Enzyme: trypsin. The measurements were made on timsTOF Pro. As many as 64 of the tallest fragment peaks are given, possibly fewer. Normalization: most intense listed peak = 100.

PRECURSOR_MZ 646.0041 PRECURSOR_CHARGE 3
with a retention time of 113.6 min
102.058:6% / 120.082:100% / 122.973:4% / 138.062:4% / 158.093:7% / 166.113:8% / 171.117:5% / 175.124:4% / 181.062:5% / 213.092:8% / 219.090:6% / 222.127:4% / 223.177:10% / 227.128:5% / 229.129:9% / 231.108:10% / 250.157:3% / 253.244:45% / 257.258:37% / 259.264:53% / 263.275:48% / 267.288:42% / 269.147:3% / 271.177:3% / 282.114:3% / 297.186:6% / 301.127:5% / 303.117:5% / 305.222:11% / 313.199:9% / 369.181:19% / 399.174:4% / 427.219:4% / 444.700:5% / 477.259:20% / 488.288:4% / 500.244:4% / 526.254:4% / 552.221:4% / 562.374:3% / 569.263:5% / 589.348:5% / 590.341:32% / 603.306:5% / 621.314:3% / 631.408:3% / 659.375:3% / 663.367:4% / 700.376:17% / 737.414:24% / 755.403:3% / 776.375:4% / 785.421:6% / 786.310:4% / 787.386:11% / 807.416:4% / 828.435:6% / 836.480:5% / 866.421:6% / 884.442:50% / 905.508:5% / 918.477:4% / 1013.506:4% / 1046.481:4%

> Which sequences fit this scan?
{"[TMTpro]-GDIFVSEPSPDLEAR": "99%"}

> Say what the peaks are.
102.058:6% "unknown" / 120.082:100% "Imm-F" / 122.973:4% "unknown" / 138.062:4% "unknown" / 158.093:7% "y1-NH3" / 166.113:8% "unknown" / 171.117:5% "unknown" / 175.124:4% "unknown" / 181.062:5% "unknown" / 213.092:8% "unknown" / 219.090:6% "unknown" / 222.127:4% "unknown" / 223.177:10% "unknown" / 227.128:5% "unknown" / 229.129:9% "y2-NH3" / 231.108:10% "unknown" / 250.157:3% "unknown" / 253.244:45% "unknown" / 257.258:37% "unknown" / 259.264:53% "unknown" / 263.275:48% "unknown" / 267.288:42% "unknown" / 269.147:3% "unknown" / 271.177:3% "unknown" / 282.114:3% "unknown" / 297.186:6% "unknown" / 301.127:5% "unknown" / 303.117:5% "unknown" / 305.222:11% "unknown" / 313.199:9% "unknown" / 369.181:19% "unknown" / 399.174:4% "unknown" / 427.219:4% "unknown" / 444.700:5% "unknown" / 477.259:20% "b2" / 488.288:4% "y4" / 500.244:4% "unknown" / 526.254:4% "unknown" / 552.221:4% "unknown" / 562.374:3% "unknown" / 569.263:5% "unknown" / 589.348:5% "unknown" / 590.341:32% "b3" / 603.306:5% "y5" / 621.314:3% "unknown" / 631.408:3% "unknown" / 659.375:3% "unknown" / 663.367:4% "unknown" / 700.376:17% "y6" / 737.414:24% "b4" / 755.403:3% "unknown" / 776.375:4% "unknown" / 785.421:6% "unknown" / 786.310:4% "unknown" / 787.386:11% "y7" / 807.416:4% "unknown" / 828.435:6% "unknown" / 836.480:5% "b5" / 866.421:6% "y8-H2O" / 884.442:50% "y8" / 905.508:5% "b6-H2O" / 918.477:4% "unknown" / 1013.506:4% "y9" / 1046.481:4% "unknown"

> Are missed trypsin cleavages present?
None.

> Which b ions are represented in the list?
b2, b3, b4 and b5.

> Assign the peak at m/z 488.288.
The peak at m/z 488.288 is y4: the last 4 residues (LEAR), charge 1+.

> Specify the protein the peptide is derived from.
Tectonin beta-propeller repeat-containing protein 1 (Tecpr1, A0A9J7FWV9), residues 743 to 757; the same sequence is also encoded elsewhere (other genes: 1).